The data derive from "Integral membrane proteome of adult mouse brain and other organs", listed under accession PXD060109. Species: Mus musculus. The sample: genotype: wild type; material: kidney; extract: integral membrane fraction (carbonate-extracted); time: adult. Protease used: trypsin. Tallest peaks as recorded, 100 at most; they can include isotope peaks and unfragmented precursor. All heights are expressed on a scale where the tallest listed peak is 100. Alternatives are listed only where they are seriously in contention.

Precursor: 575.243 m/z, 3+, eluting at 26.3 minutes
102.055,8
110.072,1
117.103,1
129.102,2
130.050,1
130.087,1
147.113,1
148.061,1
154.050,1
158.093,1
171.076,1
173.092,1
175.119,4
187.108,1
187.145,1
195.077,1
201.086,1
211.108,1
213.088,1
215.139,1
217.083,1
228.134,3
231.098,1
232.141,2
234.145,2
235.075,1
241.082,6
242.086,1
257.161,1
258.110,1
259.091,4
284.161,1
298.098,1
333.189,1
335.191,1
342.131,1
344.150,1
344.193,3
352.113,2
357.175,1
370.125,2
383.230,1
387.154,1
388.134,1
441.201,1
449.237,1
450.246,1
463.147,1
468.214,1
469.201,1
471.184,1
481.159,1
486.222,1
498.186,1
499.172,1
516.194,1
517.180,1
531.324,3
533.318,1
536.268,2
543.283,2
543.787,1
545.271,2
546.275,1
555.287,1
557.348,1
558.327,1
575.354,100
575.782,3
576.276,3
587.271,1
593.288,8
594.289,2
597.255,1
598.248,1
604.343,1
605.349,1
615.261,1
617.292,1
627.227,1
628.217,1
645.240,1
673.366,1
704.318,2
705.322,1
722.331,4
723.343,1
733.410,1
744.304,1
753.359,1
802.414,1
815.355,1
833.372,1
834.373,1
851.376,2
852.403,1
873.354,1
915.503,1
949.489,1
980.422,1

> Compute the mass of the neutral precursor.
From (m/z − 1.00728) × 3 we get 1722.707 Da.

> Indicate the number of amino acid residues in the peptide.
The peptide is 15 residues long.

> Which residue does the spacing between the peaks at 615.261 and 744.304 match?
The interval measures 129.043 and matches glutamate (E), residue mass 129.043.

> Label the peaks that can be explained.
147.113 is y(1), 234.145 is y(2), 335.191 is y(3), 449.237 is y(4), 536.268 is y(5), 593.288 is y(6), 722.331 is y(7), 851.376 is y(8), 980.422 is y(9), 228.134 is b(2), 357.175 is b(3), 486.222 is b(4), 615.261 is b(5), 744.304 is b(6), 873.354 is b(7), 129.102 is y(1)-18, 130.087 is y(1)-17, 704.318 is y(7)-18, 833.372 is y(8)-18, 211.108 is b(2)-17, 468.214 is b(4)-18, 469.201 is b(4)-17, 597.255 is b(5)-18, 370.125 is EEE-18 internal, 387.154 is QEE internal, 388.134 is EEE internal, 516.194 is QEEE internal, 517.180 is EEEE internal, 102.055 is E immonium, 594.289 is y(6) M+1, 705.322 is y(7)-18 M+1, 834.373 is y(8)-18 M+1

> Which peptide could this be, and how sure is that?
* VQEEEEEEEGSNTSK, near certain

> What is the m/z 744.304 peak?
The ion observed at m/z 744.304 is b(6). It represents the first 6 residues (VQEEEE), charge 1+.

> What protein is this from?
Choline/ethanolamine transporter FLVCR2 (Flvcr2, Q91X85), residues 528 to 542.

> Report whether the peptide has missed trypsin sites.
None.